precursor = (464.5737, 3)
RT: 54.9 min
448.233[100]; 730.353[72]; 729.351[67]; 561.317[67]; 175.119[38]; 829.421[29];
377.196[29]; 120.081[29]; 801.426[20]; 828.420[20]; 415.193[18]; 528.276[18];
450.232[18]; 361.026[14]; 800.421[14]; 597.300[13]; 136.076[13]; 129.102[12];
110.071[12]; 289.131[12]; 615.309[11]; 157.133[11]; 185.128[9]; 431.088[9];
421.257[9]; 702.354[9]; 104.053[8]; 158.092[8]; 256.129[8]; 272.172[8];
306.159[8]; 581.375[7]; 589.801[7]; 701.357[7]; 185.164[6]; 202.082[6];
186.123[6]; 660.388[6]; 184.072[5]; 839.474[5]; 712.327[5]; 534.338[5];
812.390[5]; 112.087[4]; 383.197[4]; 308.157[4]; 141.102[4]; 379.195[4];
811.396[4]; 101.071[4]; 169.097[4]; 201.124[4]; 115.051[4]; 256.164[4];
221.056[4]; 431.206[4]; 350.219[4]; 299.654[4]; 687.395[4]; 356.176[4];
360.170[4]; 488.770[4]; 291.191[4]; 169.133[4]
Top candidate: GGVSDHSAFLFVR
Posterior probability: 0.90
Not ruled out: none
Mods: none; Share of listed intensity explained: 15%; Cleavages seen: 7 of 12; Taxon: Homo sapiens; Stretches of unproven order: S4-D5, S7-F9, F11-V12
Interpreted peaks:
110.071 immonium H
112.087 immonium R-NH3
115.051 b2
120.081 immonium F
158.092 y1-NH3
175.119 y1
186.123 a3
421.257 y3
488.770 y8++
534.338 y4
589.801 y10++
839.474 y7
Likely interfering peptide: REELSNVLAAMR, 3+, precursor 463.58. Ions: y2 306.159, y3 377.196, b3 415.193, y4 448.233, b4 528.276, y5 561.317, b5 615.309, y6 660.388, b6 729.351, b7 828.420

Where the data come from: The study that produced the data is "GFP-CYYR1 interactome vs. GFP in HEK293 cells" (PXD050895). The origin of the sample is Homo sapiens. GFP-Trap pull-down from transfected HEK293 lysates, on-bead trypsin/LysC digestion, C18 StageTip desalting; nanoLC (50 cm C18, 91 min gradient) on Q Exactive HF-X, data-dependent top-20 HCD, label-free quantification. Recorded for this sample: strain: HEK293; material: cell lysate; extract: GFP-Trap affinity pull-down. Digestion was done with trypsin. Mass spectrometer: Q Exactive HF-X. Fragmentation method: HCD.